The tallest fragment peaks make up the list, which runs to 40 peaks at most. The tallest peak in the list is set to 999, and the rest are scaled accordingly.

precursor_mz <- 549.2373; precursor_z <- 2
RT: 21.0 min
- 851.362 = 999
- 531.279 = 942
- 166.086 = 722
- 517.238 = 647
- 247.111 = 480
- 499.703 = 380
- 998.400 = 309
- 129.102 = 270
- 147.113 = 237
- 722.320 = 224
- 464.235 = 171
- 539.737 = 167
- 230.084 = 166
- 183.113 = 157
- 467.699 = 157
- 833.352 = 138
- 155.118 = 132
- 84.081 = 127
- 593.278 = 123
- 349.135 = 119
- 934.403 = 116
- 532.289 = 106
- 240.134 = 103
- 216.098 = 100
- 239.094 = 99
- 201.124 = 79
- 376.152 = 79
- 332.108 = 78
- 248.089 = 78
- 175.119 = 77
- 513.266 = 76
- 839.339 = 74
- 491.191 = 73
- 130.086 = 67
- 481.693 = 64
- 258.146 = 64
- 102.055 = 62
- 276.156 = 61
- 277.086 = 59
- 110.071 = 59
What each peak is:
- 147.113: y1
- 276.156: y2
- 464.235: y4
- 593.278: y5
- 722.320: y6
- 851.362: y7
- 998.400: y8
- 499.703: y8²⁺
- 247.111: b2
- 376.152: b3
- 129.102: y1-H2O
- 130.086: y1-NH3
- 258.146: y2-H2O
- 833.352: y7-H2O
- 934.403: y8-CH4SO
- 491.191: y8-NH3²⁺
- 183.113: b2-CH4SO
- 517.238: p-CH4SO²⁺
- 277.086: int. M[+15.9949]E
- 84.081: Imm-K-NH3
- 102.055: Imm-E
Candidates, best first:
* VM[+15.9949]EEESTEK, probability 0.99
PTMs: oxidation on M2
Formula: C43H72N10O21S
Mass error: +0.6 ppm
Matched intensity: 59%
Cleavages seen: 7 of 8

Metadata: Sample source (organism): Homo sapiens. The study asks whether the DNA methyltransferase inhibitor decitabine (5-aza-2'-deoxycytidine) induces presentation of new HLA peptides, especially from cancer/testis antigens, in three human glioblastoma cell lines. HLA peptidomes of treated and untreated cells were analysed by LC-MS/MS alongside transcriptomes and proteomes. The sample: material: glioblastoma cell line cells. Fragmentation: HCD.